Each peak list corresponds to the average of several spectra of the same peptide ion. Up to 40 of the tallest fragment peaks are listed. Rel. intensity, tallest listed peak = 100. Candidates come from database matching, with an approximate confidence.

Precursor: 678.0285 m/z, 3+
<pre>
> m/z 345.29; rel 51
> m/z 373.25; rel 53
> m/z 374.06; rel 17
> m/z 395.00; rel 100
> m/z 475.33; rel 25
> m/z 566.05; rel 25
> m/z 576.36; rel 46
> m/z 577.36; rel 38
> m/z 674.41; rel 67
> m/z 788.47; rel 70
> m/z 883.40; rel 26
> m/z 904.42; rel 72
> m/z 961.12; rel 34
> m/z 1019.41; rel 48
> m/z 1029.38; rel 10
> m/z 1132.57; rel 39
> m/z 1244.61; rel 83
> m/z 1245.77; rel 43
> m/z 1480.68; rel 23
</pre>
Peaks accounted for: y3 +PTR at 373.25 | y6 +AET at 674.41 | y8 +DD at 904.42 | y10^2 +LN at 566.05 | y11 +L at 1244.61 | y13 +HV at 1480.68 | b6^2 at 345.29 | b7 +V at 788.47 | b7^2 at 395.00 | b8-H2O at 883.40 | y3 M+1 at 374.06 | y11 M+1 at 1245.77
Plausible peptides:
1. IPVELHVLLNDDAETPTR (fairly high)
Mods: none
Chemical formula: C89H146N24O30
Taxon: Escherichia coli
Order not fixed by the main ion series: I1-L5, L9-N10, A13-T15, P16-R18

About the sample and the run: The sample was obtained from Escherichia coli. MS2 fragmentation method: HCD. Low-resolution MS/MS; allow 0.5 m/z on fragment masses.